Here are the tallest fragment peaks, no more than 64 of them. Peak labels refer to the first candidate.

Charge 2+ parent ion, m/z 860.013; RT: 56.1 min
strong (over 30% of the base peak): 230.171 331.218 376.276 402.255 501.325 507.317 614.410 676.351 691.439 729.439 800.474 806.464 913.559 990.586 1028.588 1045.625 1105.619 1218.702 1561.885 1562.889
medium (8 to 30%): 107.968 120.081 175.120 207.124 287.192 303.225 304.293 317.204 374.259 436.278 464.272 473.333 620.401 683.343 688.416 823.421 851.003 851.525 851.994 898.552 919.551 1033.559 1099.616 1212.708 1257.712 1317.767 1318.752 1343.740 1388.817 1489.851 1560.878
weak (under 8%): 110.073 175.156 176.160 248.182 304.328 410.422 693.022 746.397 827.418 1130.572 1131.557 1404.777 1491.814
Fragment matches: 230.171 -> whole tag; 303.225 -> a1; 331.218 -> b1; 374.259 -> a2; 376.276 -> y1; 402.255 -> b2; 473.333 -> a3; 501.325 -> b3; 507.317 -> y2; 614.410 -> b4; 620.401 -> y3; 691.439 -> y4; 729.439 -> b5; 800.474 -> b6; 806.464 -> y5; 851.003 -> precursor-18^2; 913.559 -> b7; 919.551 -> y6; 990.586 -> y7; 1028.588 -> b8; 1099.616 -> b9; 1105.619 -> y8; 1212.708 -> b10; 1218.702 -> y9; 1317.767 -> y10; 1343.740 -> b11; 1388.817 -> y11
Peptide call: [TMT6plex]-TAVLDAIDALMK[TMT6plex] 0.99
Modified residues: a TMT 6/10/11-plex tag on the N-terminus and a TMT 6/10/11-plex tag on K12 | Chemical formula: C71[13C]8H137N15[15N]2O22S | Calculated mass: 1718.0054 Da | Intensity explained: 68% | Bond coverage: 11 of 11 | Protein: Ran GTPase-activating protein 1 (Rangap1, A0A0G2K5R3) | Residues: 535-546 | Observed mass: 1718.011 Da | Order not fixed by the main ion series: none
Apparently also in the isolation window: [TMT6plex]-SFPDFPIPGVLFR, 2+, precursor 860.99. Ions: 175.120 -> y1; 464.272 -> b2; 676.351 -> b4; 688.416 -> y6; 823.421 -> b5; 898.552 -> y8; 1033.559 -> b7; 1045.625 -> y9; 1404.777 -> y12

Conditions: The sample was sourced from Rattus norvegicus. Sample conditions: material: adenohypophysis; multiplexed conditions: negative control and GnRH (gonadorelin) treated. For digestion, trypsin was used. For these measurements the instrument was Q Exactive HF and fragmentation was done by HCD.